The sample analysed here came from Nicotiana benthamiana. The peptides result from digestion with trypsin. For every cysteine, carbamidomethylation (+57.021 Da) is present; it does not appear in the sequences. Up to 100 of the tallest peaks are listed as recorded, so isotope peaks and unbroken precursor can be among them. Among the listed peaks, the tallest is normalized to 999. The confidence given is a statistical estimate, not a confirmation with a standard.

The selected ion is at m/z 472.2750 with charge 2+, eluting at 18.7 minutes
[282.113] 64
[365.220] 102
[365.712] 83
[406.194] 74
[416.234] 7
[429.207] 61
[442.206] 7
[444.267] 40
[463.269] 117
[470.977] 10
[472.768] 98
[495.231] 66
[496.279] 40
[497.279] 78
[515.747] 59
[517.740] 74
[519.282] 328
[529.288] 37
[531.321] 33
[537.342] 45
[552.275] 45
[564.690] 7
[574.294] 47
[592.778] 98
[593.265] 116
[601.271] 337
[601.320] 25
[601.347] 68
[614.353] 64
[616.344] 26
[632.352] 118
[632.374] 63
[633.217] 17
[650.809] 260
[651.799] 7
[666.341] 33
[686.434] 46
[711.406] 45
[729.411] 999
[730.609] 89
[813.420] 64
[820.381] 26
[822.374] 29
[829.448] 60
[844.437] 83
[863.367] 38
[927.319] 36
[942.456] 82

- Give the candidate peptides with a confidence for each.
  LTPILGDSK (strong)

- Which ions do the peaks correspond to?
  y4 406.194, y5 519.282, y6 632.352, y7 729.411, y6-H2O 614.353, y7-H2O 711.406, y8-NH3 813.420, prec-H2O^2 463.269, internal PILGD 496.279

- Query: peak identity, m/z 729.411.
  m/z 729.411 is y7: the last 7 residues (PILGDSK), charge 1+.

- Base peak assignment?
  Ion: y7. m/z: 729.411. Corresponds to the last 7 residues (PILGDSK), charge 1+.